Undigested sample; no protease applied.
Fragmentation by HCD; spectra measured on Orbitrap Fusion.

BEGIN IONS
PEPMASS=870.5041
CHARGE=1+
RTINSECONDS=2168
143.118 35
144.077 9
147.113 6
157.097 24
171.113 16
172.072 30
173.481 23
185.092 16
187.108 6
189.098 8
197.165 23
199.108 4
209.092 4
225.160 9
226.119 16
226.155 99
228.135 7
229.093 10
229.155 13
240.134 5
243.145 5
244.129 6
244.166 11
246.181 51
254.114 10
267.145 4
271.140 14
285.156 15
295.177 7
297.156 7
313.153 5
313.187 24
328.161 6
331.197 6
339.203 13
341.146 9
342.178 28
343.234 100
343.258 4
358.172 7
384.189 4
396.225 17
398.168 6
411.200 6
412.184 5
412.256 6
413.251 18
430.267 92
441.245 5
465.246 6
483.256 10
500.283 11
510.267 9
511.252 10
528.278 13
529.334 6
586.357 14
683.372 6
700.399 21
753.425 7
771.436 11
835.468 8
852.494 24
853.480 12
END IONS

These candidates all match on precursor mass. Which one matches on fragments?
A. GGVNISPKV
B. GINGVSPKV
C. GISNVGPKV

B: GINGVSPKV. Ion types: b and y; matched: 7 for A, 12 for B and 6 for C.

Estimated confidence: 99%
Peak annotations: 143.118 a2 | 144.077 internal NG-CO | 157.097 internal GV | 171.113 b2 | 172.072 internal NG | 185.092 internal SP | 187.108 internal VS | 226.119 internal GVS-H2O | 226.155 internal PK | 228.135 internal IN | 244.129 internal GVS | 246.181 y2 | 271.140 internal NGV | 285.156 b3 | 295.177 internal SPK-H2O | 313.187 internal SPK | 342.178 b4 | 343.234 y3 | 358.172 internal NGVS | 412.256 y4-H2O | 413.251 a5 | 430.267 y4 | 441.245 b5 | 500.283 a6 | 510.267 b6-H2O | 511.252 b6-NH3 | 528.278 b6 | 529.334 y5 | 586.357 y6 | 683.372 y7-NH3 | 700.399 y7 | 753.425 b8 | 852.494 precursor-H2O | 853.480 precursor-NH3